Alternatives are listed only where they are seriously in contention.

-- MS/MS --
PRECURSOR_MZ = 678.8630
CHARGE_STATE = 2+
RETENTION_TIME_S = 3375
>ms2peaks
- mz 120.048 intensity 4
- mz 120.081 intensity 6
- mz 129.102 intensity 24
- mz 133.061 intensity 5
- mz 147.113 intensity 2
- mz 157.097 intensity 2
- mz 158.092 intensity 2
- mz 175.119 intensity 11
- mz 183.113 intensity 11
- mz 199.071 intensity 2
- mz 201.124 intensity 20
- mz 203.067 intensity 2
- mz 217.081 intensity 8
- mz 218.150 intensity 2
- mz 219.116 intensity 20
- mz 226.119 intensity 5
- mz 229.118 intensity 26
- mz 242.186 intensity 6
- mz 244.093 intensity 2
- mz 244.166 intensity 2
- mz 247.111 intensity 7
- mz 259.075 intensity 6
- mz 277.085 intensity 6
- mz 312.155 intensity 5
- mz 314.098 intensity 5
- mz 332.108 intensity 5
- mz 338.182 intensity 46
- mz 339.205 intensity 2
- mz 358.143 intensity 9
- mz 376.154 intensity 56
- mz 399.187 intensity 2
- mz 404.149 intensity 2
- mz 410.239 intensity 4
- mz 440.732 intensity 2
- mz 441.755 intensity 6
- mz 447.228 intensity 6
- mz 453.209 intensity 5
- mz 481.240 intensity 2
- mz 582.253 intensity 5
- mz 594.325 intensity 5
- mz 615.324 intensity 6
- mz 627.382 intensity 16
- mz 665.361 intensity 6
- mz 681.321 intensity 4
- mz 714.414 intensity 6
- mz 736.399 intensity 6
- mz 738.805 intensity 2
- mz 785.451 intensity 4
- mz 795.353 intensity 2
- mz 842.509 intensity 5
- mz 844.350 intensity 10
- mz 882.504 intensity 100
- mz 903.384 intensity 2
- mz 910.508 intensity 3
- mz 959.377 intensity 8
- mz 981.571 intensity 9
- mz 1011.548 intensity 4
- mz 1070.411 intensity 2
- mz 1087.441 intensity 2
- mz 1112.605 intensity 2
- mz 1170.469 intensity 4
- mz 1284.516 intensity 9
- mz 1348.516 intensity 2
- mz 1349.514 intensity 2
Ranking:
1) VEM[+15.9949]VPASPQLAAK: 99%
PTMs: oxidation on M3
Elemental formula: C59H101N15O19S
Monoisotopic mass: 1355.7119 Da
Precursor mass error: -0.3 ppm
Cleavage: one end was not made by the enzyme
Order not fixed by the main ion series: V1-E2, P8-A11
Fragment annotation:
mz,ion
129.102,y1-18
147.113,y1
201.124,a2
218.150,y2
219.116,internal-M[+15.9949]V-28
226.119,internal-PQ
229.118,b2
247.111,internal-M[+15.9949]V
259.075,internal-EM[+15.9949]-18
277.085,internal-EM[+15.9949]
312.155,b3-64
339.205,internal-PQL
358.143,b3-18
376.154,b3
410.239,internal-PQLA
441.755,y9^2
481.240,internal-PASPQ
594.325,internal-PASPQL
627.382,y6
714.414,y7
785.451,y8
882.504,y9
981.571,y10

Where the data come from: Proteins were digested with trypsin. Acquisition was done on Q Exactive HF.